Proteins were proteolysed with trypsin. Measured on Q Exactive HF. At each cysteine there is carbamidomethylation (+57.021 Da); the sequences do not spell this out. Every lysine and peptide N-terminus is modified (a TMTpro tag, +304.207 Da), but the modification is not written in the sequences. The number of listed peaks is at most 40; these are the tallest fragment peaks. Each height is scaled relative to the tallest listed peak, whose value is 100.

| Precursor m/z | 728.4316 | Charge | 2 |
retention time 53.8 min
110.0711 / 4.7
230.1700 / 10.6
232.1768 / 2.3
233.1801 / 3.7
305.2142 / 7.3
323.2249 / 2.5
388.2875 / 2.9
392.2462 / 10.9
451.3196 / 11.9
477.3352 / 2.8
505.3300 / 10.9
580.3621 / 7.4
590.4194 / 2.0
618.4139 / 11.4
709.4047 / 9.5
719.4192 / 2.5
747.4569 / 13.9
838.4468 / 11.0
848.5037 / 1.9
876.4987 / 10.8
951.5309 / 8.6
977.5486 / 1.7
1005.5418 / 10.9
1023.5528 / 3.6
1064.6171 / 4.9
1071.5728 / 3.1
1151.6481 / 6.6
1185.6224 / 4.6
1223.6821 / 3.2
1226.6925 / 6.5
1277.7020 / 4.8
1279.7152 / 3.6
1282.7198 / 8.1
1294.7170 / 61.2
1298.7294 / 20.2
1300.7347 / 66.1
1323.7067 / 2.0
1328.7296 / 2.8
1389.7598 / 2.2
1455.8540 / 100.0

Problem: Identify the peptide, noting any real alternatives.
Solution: SLLEEEK (99%)

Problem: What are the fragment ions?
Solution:
y1	451.3196
y2	580.3621
y3	709.4047
y4	838.4468
y5	951.5309
y6	1064.6171
b1	392.2462
b2	505.3300
b3	618.4139
b4	747.4569
b5	876.4987
b6	1005.5418
a2	477.3352
a3	590.4194
a5	848.5037
a6	977.5486
parent-H2O²⁺	719.4192
parent	1455.8540
tag ion	305.2142

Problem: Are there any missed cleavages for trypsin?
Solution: Zero.

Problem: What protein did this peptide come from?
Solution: Envoplakin (Evpl, A6HKV2), residues 1157 to 1163 (shared; other genes: 1).

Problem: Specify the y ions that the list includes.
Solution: y1, y2, y3, y4, y5 and y6.